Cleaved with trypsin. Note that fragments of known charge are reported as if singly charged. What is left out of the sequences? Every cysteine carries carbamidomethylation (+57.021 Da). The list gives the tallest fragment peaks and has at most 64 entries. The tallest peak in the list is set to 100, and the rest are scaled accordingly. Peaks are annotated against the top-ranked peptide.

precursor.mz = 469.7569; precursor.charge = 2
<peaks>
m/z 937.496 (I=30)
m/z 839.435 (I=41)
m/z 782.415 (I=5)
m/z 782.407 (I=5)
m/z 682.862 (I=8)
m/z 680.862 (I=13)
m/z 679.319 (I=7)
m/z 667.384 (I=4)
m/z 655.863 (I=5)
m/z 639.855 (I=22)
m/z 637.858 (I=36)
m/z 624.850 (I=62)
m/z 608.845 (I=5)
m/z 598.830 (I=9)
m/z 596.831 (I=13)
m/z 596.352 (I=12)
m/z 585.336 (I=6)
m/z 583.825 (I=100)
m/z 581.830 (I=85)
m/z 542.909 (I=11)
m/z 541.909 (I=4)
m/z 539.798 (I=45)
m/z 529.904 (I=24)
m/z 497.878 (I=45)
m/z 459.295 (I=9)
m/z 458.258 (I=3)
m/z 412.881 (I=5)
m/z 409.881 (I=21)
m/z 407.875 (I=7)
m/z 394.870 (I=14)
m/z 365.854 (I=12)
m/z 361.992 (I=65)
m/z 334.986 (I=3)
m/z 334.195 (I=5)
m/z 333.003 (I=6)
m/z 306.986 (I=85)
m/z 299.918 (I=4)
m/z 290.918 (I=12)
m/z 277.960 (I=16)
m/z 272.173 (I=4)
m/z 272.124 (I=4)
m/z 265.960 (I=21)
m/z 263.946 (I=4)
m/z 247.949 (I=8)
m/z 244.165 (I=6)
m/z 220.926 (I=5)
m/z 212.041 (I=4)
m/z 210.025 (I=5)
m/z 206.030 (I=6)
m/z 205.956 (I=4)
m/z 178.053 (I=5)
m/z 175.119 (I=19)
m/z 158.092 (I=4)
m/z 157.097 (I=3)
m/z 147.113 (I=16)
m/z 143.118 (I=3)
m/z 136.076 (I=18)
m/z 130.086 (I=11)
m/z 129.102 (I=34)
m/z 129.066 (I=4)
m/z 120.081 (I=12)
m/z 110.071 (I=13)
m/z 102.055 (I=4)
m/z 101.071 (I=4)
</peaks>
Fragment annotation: 147.113 is y1+ +K, 459.295 is y5+, 596.352 is y6+ +H, 667.384 is y7+ +A, 334.195 is y7++, 782.415 is y8+ +D, 839.435 is y9+ +G, 157.097 is b2+ +VG, 272.124 is b3+ +D, 679.319 is b8+, 130.086 is y1-NH3+, 129.102 is a2+, 110.071 is H immonium
Proposed peptide: VGDAHAAGLK
Match confidence: 95%
Calculated mass: 937.4981 Da | Mass error: +1.2 ppm | Bonds covered: 7 of 9 | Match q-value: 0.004 | Observed mass: 937.499 Da | Peptide ends: one end was not made by the enzyme | Residues the ladder does not order: A6-G8